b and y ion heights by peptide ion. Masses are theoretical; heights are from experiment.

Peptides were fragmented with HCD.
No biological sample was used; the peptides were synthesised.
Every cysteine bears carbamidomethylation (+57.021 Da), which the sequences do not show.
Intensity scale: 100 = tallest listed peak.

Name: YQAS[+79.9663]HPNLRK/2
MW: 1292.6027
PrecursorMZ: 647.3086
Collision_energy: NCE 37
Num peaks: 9
147.113 2 y1
292.129 37 b2
303.214 4 y2
363.166 8 b3
382.730 6 y6++
416.298 4 y3
530.341 2 y4
627.394 100 y5
764.453 18 y6

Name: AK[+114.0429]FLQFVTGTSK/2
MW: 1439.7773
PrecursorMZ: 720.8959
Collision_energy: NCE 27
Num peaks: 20
147.113 3 y1
234.145 7 y2
314.182 30 b2
335.193 3 y3
392.214 12 y4
461.251 21 b3
493.262 23 y5
574.335 14 b4
592.330 12 y6
685.377 15 y11++
702.393 10 b5
739.398 30 y7
849.462 7 b6
867.457 32 y8
948.530 9 b7
980.541 40 y9
1049.578 4 b8
1106.599 1 b9
1127.609 100 y10
1207.647 3 b10

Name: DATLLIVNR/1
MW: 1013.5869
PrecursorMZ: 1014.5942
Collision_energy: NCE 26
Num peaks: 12
175.119 19 y1
288.119 3 b3
289.162 3 y2
388.230 5 y3
401.203 13 b4
501.314 4 y4
514.287 33 b5
614.398 3 y5
627.371 24 b6
726.440 10 b7
828.530 3 y7
899.567 100 y8

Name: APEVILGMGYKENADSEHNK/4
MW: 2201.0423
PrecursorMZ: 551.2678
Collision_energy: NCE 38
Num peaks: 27
131.081 3 y2++
147.113 50 y1
169.097 80 b2
261.156 89 y2
298.140 77 b3
307.648 18 y5++
365.162 5 y6++
397.208 78 b4
398.215 100 y3
510.292 34 b5
522.223 9 y9++
527.257 19 y4
586.271 36 y10++
614.289 81 y5
667.802 5 y11++
680.398 11 b7
696.313 44 y12++
729.316 52 y6
761.833 15 y13++
790.344 60 y14++
800.353 28 y7
846.886 25 y15++
903.428 3 y16++
914.396 37 y8
1043.439 49 y9
1171.534 20 y10
1391.619 4 y12

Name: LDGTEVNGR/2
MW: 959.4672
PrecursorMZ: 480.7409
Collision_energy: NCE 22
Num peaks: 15
229.118 60 b2
232.140 5 y2
286.140 10 b3
338.175 1 y6++
346.183 25 y3
366.685 7 y7++
387.187 11 b4
424.199 3 y8++
445.252 38 y4
516.230 6 b5
574.294 52 y5
615.298 4 b6
675.342 13 y6
732.363 100 y7
847.390 44 y8

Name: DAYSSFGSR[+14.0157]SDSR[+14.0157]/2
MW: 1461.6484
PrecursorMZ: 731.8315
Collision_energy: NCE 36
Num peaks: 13
187.071 6 b2
189.135 11 y1
276.167 100 y2
350.135 9 b3
396.702 1 y7++
437.167 3 b4
470.236 1 y8++
478.226 5 y4
513.752 1 y9++
674.318 33 y12++
1072.469 12 b10
1187.496 51 b11
1274.528 2 b12

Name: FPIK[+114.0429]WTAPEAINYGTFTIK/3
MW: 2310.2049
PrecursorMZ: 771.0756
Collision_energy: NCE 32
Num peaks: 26
147.113 28 y1
245.128 13 b2
260.197 16 y2
358.213 7 b3
361.245 19 y3
508.313 19 y4
528.287 6 b8++
528.790 5 y9++
592.809 8 b9++
600.350 14 b4
609.361 16 y5
628.327 14 b10++
628.830 8 y11++
666.382 69 y6
677.356 17 y12++
786.430 18 b5
829.445 63 y7
887.477 13 b6
943.488 100 y8
958.515 59 b7
1056.572 25 y9
1127.609 21 y10
1184.610 9 b9
1255.647 21 b10
1256.652 25 y11
1353.705 11 y12

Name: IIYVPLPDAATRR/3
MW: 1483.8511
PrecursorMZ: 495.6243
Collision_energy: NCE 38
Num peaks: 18
175.119 20 y1
227.175 36 b2
287.675 32 y5++
331.220 1 y2
390.239 8 b3
393.714 81 y7++
432.268 1 y3
450.257 13 y8++
498.783 100 y9++
503.305 3 y4
548.317 14 y10++
574.342 18 y5
629.849 18 y11++
686.391 4 y12++
689.369 4 y6
786.422 27 y7
899.506 3 y8
996.559 13 y9

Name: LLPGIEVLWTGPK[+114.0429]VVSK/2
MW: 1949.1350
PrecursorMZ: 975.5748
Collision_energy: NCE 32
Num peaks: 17
147.113 4 y1
227.175 8 b2
234.145 17 y2
333.213 16 y3
381.250 8 b4
432.282 6 y4
623.376 3 b6
722.445 16 b7
771.472 32 y6
828.494 67 y7
862.491 57 y15++
929.541 76 y8
1115.621 100 y9
1228.705 64 y10
1327.773 27 y11
1456.816 27 y12
1723.974 10 y15

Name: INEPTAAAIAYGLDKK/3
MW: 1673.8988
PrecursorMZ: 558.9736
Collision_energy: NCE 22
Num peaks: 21
147.113 2 y1
228.134 43 b2
275.208 8 y2
357.177 27 b3
362.205 2 y6++
397.724 3 y7++
454.266 1 y8++
489.785 1 y9++
525.303 3 y10++
560.340 4 y5
560.822 3 y11++
611.346 11 y12++
659.872 100 y13++
697.352 1 b7
723.404 4 y6
724.393 59 y14++
768.389 3 b8
781.415 52 y15++
794.441 5 y7
907.525 2 y8
978.562 1 y9

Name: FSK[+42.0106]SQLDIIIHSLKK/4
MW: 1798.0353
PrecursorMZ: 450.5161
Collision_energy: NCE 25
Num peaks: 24
147.113 6 y1
275.208 1 y2
306.695 3 y5++
310.656 5 b5++
317.883 3 y8+++
356.225 2 y9+++
363.237 8 y6++
367.198 1 b6++
393.920 5 y10+++
405.213 10 b3
419.779 32 y7++
475.324 6 y4
476.321 36 y8++
492.245 9 b4
533.835 100 y9++
551.330 2 y14+++
590.377 37 y10++
612.383 12 y5
620.304 25 b5
697.922 2 y12++
725.467 15 y6
733.388 1 b6
838.551 9 y7
848.415 2 b7

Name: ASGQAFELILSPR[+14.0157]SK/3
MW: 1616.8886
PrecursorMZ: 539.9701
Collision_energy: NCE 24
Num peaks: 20
159.076 17 b2
294.677 1 y5++
344.156 4 b4
351.219 2 y6++
407.761 1 y7++
415.194 2 b5
464.303 2 y8++
501.314 5 y4
528.824 4 y9++
588.346 9 y5
602.358 20 y10++
637.877 48 y11++
701.430 9 y6
701.906 10 y12++
730.417 100 y13++
773.933 34 y14++
804.389 2 b8
814.515 3 y7
927.599 1 y8
1056.641 1 y9

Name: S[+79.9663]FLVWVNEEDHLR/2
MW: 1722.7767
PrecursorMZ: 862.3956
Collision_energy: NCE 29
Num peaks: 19
175.119 5 y1
288.203 4 y2
315.074 16 b2
425.262 13 y3
428.158 68 b3
506.246 2 y8++
527.227 13 b4
540.289 6 y4
599.286 20 y9++
648.820 22 y10++
669.331 7 y5
705.362 7 y11++
713.306 5 b5
778.896 3 y12++
798.374 8 y6
912.417 47 y7
1011.485 52 y8
1197.565 100 y9
1296.633 29 y10

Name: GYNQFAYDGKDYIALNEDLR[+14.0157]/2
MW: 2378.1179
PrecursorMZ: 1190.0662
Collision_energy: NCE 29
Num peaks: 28
189.135 12 y1
221.092 7 b2
302.219 100 y2
335.135 10 b3
417.246 10 y3
463.194 16 b4
546.288 3 y4
610.262 15 b5
660.331 25 y5
681.299 16 b6
773.415 24 y6
844.452 48 y7
849.920 8 y14++
885.439 13 y15++
957.536 21 y8
958.973 19 y16++
1023.002 6 y17++
1080.024 19 y18++
1120.600 35 y9
1235.627 37 y10
1259.533 14 b11
1363.722 8 y11
1420.743 49 y12
1422.596 5 b12
1535.770 36 y13
1698.833 19 y14
1769.870 16 y15
1916.939 3 y16